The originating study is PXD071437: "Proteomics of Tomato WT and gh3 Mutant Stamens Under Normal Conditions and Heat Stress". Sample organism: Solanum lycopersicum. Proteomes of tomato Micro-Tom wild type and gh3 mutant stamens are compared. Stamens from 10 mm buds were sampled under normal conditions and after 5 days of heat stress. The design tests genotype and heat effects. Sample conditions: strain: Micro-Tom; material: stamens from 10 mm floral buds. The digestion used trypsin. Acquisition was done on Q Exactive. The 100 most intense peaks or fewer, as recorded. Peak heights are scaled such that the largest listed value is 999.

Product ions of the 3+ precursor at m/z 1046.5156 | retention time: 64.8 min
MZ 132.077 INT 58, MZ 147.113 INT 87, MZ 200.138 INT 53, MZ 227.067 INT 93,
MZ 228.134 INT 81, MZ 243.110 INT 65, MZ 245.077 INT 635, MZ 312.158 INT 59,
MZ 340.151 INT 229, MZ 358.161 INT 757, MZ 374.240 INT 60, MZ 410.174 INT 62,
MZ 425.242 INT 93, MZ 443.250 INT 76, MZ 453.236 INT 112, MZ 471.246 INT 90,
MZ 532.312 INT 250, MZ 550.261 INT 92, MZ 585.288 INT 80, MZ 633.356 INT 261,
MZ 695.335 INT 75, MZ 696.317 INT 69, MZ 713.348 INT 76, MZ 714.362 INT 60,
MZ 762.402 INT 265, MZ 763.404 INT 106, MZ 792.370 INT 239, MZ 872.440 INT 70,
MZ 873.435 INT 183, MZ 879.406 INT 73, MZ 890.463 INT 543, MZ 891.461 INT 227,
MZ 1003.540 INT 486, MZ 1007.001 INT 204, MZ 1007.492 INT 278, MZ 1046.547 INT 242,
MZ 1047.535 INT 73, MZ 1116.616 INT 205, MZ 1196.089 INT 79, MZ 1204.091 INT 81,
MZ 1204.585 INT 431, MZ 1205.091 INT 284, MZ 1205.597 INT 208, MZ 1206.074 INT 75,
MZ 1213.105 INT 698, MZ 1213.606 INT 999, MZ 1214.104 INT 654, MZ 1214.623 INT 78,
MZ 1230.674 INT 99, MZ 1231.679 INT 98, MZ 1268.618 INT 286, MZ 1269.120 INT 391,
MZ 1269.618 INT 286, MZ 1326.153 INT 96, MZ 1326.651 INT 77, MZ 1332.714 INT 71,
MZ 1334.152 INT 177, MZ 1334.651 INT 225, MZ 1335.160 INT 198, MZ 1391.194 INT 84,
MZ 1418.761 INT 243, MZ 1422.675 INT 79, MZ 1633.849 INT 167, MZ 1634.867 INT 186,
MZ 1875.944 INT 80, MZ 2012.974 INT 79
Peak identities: 147.113: y1, 374.240: y3, 532.312: y5, 633.356: y6, 762.402: y7, 890.463: y8, 1003.540: y9, 1116.616: y10, 1230.674: y11, 1418.761: y13, 1633.849: y15, 1875.944: y17, 1007.001: y18^2, 1213.105: y22^2, 1334.152: y24^2, 245.077: b2, 358.161: b3, 471.246: b4, 585.288: b5, 713.348: b6, 872.440: y8-H2O, 873.435: y8-NH3, 1204.091: y22-H2O^2, 1204.585: y22-NH3^2, 1268.618: y23-NH3^2, 227.067: b2-H2O, 340.151: b3-H2O, 453.236: b4-H2O, 695.335: b6-H2O, 696.317: b6-NH3, 443.250: a4, 200.138: LN-CO internal, 228.134: LN internal, 243.110: NQ internal, 550.261: PSDIH internal, 763.404: y7 isotope, 891.461: y8 isotope, 1205.091: y22-NH3^2 isotope, 1205.597: y22-NH3^2 2nd isotope, 1213.606: y22^2 isotope, 1214.104: y22^2 2nd isotope, 1231.679: y11 isotope, 1269.120: y23-NH3^2 isotope, 1269.618: y23-NH3^2 2nd isotope, 1334.651: y24^2 isotope, 1335.160: y24^2 2nd isotope
What it could be:
* EDLLNQPSDIHNQSQSTNLLQETGTQVK, firm, 99%
Modifications: none
Calculated mass: 3136.5273 Da
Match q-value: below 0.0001
From protein: C3H1-type domain-containing protein (A0A3Q7FUD9)
Taxon: Solanum lycopersicum
Residues whose order the peaks leave open: E1-D2, P7-I10, N12-Q13, S14-Q15, S16-T17, G24-T25, Q26-V27